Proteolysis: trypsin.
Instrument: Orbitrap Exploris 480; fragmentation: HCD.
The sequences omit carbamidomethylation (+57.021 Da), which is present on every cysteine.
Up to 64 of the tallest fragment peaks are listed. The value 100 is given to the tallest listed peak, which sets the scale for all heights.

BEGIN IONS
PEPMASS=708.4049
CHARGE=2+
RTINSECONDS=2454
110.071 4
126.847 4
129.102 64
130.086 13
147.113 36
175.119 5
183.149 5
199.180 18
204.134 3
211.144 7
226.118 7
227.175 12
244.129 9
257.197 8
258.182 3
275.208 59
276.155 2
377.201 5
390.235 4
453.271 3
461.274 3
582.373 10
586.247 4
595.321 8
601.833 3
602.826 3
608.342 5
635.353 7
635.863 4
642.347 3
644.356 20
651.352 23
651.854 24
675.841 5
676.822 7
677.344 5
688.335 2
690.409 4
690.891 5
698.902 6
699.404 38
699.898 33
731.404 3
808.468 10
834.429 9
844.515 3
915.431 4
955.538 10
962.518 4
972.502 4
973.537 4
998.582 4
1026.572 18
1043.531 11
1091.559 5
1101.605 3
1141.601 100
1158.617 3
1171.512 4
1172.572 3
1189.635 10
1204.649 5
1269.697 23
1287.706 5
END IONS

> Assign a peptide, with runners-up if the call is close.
{"LLAQRPEFADKK": 0.99}

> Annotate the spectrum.
1141.601 is b10+, 129.102 is y1-H2O+, 275.208 is y2+, 699.404 is precursor-H2O++, 147.113 is y1+, 699.898 is precursor-NH3++, 1269.697 is b11+, 1026.572 is b9+, 199.180 is a2+, 130.086 is y1-NH3+, 227.175 is b2+, 808.468 is b7+, 1189.635 is y10+, 582.373 is b5+, 955.538 is b8+, 244.129 is int. DK, 834.429 is y7+, 595.321 is y10++, 257.197 is y2-H2O+, 635.353 is b11++, 608.342 is y5+, 390.235 is y3+, 998.582 is a9+, 461.274 is y4+, 258.182 is y2-NH3+, 688.335 is int. PEFADK

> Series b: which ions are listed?
b2, b5, b7, b8, b9, b10 and b11.